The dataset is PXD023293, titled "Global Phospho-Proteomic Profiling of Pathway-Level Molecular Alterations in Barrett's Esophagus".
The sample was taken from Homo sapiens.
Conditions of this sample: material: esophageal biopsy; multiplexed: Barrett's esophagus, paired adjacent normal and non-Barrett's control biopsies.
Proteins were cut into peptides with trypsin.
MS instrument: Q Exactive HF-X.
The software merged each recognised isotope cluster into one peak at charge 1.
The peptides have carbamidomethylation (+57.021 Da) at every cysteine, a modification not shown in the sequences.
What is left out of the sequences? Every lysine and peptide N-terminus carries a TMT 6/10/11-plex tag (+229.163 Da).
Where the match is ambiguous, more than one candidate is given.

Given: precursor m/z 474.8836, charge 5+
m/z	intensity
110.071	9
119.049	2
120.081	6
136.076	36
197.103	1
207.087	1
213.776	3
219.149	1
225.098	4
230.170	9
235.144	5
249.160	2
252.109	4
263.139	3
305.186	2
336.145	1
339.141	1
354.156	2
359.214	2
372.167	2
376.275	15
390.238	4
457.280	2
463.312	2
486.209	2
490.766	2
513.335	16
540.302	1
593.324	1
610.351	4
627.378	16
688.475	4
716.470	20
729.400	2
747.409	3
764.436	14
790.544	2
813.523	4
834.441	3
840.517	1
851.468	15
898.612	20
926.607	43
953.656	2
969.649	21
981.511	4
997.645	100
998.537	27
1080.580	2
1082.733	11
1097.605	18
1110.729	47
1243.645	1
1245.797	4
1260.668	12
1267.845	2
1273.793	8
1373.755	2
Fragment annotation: 376.275 y(1) +K | 513.335 y(2) +H | 627.378 y(3) +N | 764.436 y(4) +H | 851.468 y(5) +S | 998.537 y(6) +F | 1097.605 y(7) +V | 1260.668 y(8) +Y | 1373.755 y(9) +L | 359.214 b(1) +E | 716.470 b(2) +K | 813.523 b(3) +P | 926.607 b(4) +L | 997.645 b(5) +A | 1110.729 b(6) +L | 1273.793 b(7) +Y | 610.351 y(3)-NH3 | 747.409 y(4)-NH3 | 834.441 y(5)-NH3 | 981.511 y(6)-NH3 | 490.766 y(6)-H2O++ | 1080.580 y(7)-NH3 | 540.302 y(7)-H2O++ | 1243.645 y(8)-NH3 | 688.475 a(2) | 898.612 a(4) | 969.649 a(5) | 1082.733 a(6) | 1245.797 a(7) | 197.103 internal SH-CO | 207.087 internal SH-H2O | 225.098 internal SH | 235.144 internal YV-CO | 252.109 internal HN | 263.139 internal YV | 339.141 internal SHN | 354.156 internal FSH-H2O | 372.167 internal FSH | 486.209 internal FSHN | 110.071 H immonium | 120.081 F immonium | 136.076 Y immonium | 230.170 tag ion
Interpretation: EKPLALYVFSHNHK
Certainty: 99%
PTMs: only the fixed ones
Calculated mass: 2369.3828 Da
Precursor mass error: -0.5 ppm
Bonds covered: 13 of 13
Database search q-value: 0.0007
Observed mass: 2369.382 Da
Order taken from the database: none